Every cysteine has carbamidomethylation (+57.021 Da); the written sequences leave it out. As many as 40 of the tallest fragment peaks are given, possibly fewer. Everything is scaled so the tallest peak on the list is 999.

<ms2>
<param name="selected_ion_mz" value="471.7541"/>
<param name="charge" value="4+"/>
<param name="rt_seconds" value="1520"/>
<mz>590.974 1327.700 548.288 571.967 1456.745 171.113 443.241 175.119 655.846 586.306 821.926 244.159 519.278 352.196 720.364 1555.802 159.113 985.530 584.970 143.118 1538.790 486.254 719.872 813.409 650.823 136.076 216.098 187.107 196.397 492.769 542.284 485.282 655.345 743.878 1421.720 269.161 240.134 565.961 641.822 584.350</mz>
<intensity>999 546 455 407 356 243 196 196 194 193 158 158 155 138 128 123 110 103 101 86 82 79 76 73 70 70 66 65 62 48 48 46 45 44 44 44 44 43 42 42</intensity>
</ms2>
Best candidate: LGASVEPLREESEGVRR
Certainty: 98%
Elemental formula: C78H134N26O28
Error: +0.6 ppm
Explained intensity: 81%
Backbone bonds with an ion: 9 of 16
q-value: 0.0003
Protein match: protein-histidine N-methyltransferase (SMACR_00233, A0A8S9A5N7)
Protein positions: 347-363
Organism: Sordaria macrospora
Precursor neutral mass: 1882.987 Da
Labelled peaks: 143.12 is a2, 159.11 is internal SV-CO, 171.11 is b2, 175.12 is y1, 187.11 is internal SV, 216.10 is internal GAS, 244.16 is y4²⁺, 352.20 is y6²⁺, 443.24 is y11³⁺, 486.25 is y12³⁺, 519.28 is y13³⁺, 548.29 is y14³⁺, 571.97 is y15³⁺, 590.97 is y16³⁺, 655.35 is y11-H2O²⁺, 655.85 is y11-NH3²⁺, 719.87 is y12-H2O²⁺, 720.36 is y12-NH3²⁺, 813.41 is y14-NH3²⁺, 821.93 is y14²⁺, 1327.70 is y11, 1456.75 is y12, 1538.79 is y13-NH3

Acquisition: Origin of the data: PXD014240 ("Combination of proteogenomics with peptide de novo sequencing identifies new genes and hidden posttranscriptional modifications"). The sample was obtained from Sordaria macrospora. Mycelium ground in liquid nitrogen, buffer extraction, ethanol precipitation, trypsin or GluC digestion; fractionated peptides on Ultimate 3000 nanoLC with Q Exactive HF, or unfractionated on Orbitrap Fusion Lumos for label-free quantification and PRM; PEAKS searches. Conditions of this sample: strain: R19027 (wild type); genotype: wild type; genome: PRJNA391581; material: mycelium; time: 7 days; medium: BMM liquid medium; method: trypsin digestion, pH 8. The digestion used trypsin.